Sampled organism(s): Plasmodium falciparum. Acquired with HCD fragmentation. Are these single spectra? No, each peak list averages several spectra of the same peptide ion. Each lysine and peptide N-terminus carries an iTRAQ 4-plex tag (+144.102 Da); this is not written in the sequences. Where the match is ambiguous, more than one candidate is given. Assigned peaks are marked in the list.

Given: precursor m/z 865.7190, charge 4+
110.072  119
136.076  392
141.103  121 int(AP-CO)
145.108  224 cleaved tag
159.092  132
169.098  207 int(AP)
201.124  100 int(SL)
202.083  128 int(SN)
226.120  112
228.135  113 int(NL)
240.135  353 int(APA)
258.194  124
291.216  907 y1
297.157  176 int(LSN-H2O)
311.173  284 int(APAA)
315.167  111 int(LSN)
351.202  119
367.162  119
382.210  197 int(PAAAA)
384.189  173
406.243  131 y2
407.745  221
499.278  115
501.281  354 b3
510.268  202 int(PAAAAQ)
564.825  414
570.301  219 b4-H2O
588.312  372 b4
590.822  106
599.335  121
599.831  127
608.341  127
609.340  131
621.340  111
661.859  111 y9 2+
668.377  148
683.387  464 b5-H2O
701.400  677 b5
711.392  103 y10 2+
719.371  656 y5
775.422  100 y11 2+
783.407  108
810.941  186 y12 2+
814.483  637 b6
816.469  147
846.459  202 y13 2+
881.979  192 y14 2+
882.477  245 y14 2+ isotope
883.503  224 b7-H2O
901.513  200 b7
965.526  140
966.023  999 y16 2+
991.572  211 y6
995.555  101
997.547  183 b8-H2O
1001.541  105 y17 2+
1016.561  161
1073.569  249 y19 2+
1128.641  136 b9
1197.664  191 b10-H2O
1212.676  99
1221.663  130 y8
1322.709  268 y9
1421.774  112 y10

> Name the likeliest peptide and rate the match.
DIQSLLSNLSVGSAPAAAAQVTTEKPSEDK (very high)

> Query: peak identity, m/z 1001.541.
The signal at m/z 1001.541 is annotated y17 2+: the last 17 residues (APAAAAQVTTEKPSEDK), charge 2+.

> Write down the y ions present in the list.
y1, y2, y5, y6, y8, y9, y10, y11, y12, y13, y14, y16, y17 and y19.

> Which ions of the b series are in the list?
b3, b4, b5, b6, b7 and b9.